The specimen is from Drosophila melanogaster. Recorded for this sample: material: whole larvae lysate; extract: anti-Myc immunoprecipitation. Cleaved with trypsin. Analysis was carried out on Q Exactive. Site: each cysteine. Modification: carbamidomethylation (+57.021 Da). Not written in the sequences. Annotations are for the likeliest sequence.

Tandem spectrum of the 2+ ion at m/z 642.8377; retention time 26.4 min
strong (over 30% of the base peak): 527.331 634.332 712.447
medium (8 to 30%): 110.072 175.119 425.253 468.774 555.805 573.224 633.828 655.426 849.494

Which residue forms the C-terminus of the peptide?
Arginine (R).

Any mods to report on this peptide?
No modification to report.

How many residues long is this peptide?
Length: 13 residues.

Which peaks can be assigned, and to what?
{"175.119": "y1 +R", "527.331": "y5", "655.426": "y6 +K", "712.447": "y7 +G", "425.253": "y8^2 +H", "468.774": "y9^2 +S", "555.805": "y11^2 +SS", "573.224": "b6", "633.828": "precursor-H2O^2", "110.072": "immonium H"}

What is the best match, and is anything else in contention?
SSSSSHGKPALAR
Conf.: firm